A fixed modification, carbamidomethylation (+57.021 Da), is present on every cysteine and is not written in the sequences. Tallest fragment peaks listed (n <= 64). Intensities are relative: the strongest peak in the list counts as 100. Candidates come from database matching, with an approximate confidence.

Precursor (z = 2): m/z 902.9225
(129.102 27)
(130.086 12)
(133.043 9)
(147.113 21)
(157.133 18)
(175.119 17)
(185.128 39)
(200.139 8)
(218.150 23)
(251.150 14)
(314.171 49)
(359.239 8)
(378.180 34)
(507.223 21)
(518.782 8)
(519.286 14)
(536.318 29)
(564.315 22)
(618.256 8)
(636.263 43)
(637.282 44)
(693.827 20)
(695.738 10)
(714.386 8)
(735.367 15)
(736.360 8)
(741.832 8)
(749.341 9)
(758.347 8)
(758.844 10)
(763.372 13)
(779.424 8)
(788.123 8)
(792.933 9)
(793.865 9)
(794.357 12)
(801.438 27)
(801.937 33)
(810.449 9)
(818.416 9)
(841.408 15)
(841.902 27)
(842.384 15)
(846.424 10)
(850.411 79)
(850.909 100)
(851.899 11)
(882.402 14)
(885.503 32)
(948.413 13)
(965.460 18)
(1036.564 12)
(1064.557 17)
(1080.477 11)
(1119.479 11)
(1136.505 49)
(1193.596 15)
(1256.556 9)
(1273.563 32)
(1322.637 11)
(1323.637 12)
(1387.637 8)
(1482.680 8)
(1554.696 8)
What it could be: unknown
Precursor neutral mass: 1803.830 Da

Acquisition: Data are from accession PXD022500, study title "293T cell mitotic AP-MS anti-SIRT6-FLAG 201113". The sample analysed here came from Homo sapiens. Recorded for this sample: strain: HEK293T; material: cells; treatment: paclitaxel (mitotic arrest); time: mitosis; medium: DMEM with 10% fetal bovine serum; extract: anti-FLAG immunoprecipitation, in-gel digest. Protein cleavage by trypsin. Fragmentation was carried out by HCD, with Q Exactive HF as the instrument.